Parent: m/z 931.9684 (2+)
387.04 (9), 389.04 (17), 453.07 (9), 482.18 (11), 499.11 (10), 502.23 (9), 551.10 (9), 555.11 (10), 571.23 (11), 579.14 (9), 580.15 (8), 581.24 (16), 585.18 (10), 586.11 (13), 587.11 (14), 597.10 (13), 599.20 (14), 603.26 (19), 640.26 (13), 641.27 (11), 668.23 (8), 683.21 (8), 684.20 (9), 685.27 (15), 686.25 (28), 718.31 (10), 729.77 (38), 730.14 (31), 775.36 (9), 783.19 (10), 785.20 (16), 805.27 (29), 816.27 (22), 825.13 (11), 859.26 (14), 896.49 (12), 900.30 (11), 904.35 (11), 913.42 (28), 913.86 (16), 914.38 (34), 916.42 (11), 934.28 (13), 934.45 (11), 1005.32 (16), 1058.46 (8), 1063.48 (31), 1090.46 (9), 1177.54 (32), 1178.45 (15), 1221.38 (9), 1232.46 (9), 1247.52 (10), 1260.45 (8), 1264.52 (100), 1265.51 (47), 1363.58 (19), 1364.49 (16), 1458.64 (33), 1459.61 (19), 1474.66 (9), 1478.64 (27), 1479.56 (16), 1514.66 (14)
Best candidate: LTGLDVSNEESDTILTR
Match probability: 99%
PTMs: none
Precursor error: -2.5 ppm
Explained intensity: 50%
Neutral mass: 1861.922 Da
Fragment assignments:
mz,ion
389.04,y(3) +LTR
502.23,y(4) +I
603.26,y(5) +T
718.31,y(6) +D
805.27,y(7) +S
934.28,y(8) +E
1063.48,y(9) +E
1177.54,y(10) +N
1264.52,y(11) +S
1363.58,y(12) +V
1478.64,y(13) +D
599.20,b(6)
686.25,b(7) +S
1058.46,b(10) +NEE
1260.45,b(12) +SD
1474.66,b(14) +TI
916.42,y(8)-18
1247.52,y(11)-17
482.18,b(5)-18
581.24,b(6)-18
668.23,b(7)-18
571.23,a(6)
1232.46,a(12)
1178.45,y(10) iso1
1265.51,y(11) iso1
1364.49,y(12) iso1
1479.56,y(13) iso1

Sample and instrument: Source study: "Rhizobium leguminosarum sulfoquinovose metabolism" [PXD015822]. Organism of origin: Rhizobium cf. leguminosarum. The study examines how Rhizobium leguminosarum metabolises sulfoquinovose by comparing whole-cell proteomes of cultures grown with and without sulfoquinovose. Five biological replicates per growth condition were analysed by label-free quantification. Recorded for this sample: material: whole cell lysate; treatment: sulfoquinovose. Protein cleavage by trypsin. The measurements used LTQ Orbitrap Elite as the mass spectrometer and CID for fragmentation. Fragment m/z values are accurate only to about 0.5.